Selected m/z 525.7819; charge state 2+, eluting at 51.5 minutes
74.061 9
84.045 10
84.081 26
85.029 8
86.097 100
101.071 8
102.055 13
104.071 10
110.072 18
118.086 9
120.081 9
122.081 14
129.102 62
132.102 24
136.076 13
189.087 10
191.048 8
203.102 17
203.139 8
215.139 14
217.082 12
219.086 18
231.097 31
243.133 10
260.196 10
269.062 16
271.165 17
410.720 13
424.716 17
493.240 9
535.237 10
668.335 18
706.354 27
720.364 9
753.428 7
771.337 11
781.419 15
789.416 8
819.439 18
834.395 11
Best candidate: [Gln->pyro-Glu]-QESAAKLHAL
ID confidence: 40%
Competing matches: SLPVHGEQAL [5%]
Peak assignments, assuming the first:
- y1, 132.102
- y2, 203.139
- b8^2, 424.716
- a1, 84.045
- imm. K-NH3, 84.081
- imm. L/I, 86.097
- imm. Q, 101.071
- imm. E, 102.055
- imm. H, 110.072

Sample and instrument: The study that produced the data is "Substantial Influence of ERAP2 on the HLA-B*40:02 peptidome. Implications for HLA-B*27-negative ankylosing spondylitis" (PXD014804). Sample: Homo sapiens. Digestion protocol: none (no protease). The fragmentation method was HCD, and the measurements were made on Q Exactive.